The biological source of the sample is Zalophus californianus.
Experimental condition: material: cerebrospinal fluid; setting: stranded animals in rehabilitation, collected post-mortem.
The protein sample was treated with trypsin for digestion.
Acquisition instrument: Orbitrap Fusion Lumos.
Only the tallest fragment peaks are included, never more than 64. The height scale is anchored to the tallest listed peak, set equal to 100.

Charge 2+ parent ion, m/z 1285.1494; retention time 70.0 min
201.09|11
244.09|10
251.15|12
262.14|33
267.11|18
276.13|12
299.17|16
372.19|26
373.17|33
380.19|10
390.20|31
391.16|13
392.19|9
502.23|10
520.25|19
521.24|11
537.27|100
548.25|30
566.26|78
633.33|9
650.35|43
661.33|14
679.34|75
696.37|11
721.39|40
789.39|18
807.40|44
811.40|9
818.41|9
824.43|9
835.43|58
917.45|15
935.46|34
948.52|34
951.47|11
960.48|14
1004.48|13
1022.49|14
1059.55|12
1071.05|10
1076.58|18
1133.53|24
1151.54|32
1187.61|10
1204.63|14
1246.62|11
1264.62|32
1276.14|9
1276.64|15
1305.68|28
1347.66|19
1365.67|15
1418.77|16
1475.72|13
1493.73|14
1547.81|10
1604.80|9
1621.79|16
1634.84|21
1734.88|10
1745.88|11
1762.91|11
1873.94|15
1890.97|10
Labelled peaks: [(262.14, "y2"), (390.20, "y3"), (537.27, "y4"), (650.35, "y5"), (721.39, "y6"), (835.43, "y7"), (948.52, "y8"), (1076.58, "y9"), (1204.63, "y10"), (1305.68, "y11"), (1418.77, "y12"), (1547.81, "y13"), (1634.84, "y14"), (1762.91, "y15"), (1890.97, "y16"), (1071.05, "y18^2+"), (201.09, "b2"), (566.26, "b5"), (679.34, "b6"), (807.40, "b7"), (935.46, "b8"), (1022.49, "b9"), (1151.54, "b10"), (1264.62, "b11"), (1365.67, "b12"), (1493.73, "b13"), (1621.79, "b14"), (811.40, "b14^2+"), (1734.88, "b15"), (960.48, "b17^2+"), (372.19, "y3-18"), (373.17, "y3-17"), (633.33, "y5-17"), (818.41, "y7-17"), (1059.55, "y9-17"), (1187.61, "y10-17"), (1745.88, "y15-17"), (1873.94, "y16-17"), (548.25, "b5-18"), (661.33, "b6-18"), (789.39, "b7-18"), (917.45, "b8-18"), (1004.48, "b9-18"), (1133.53, "b10-18"), (1246.62, "b11-18"), (1347.66, "b12-18"), (1475.72, "b13-18"), (951.47, "b17-18^2+"), (1276.14, "prec-18^2+"), (1276.64, "prec-17^2+"), (244.09, "int QD"), (251.15, "int HL"), (267.11, "int EH"), (276.13, "int FQ"), (299.17, "int LNA"), (380.19, "int EHL"), (391.16, "int FQD")]
Call: EAVEHLQQSELTQQLNALFQDK - secure, 99%
Modifications: none | Formula: C111H177N31O39 | Error: +0.9 ppm | Bond coverage: 18 of 21 | Species: Zalophus californianus | Stretches of unproven order: E1-A2, V3-E4, D21-K22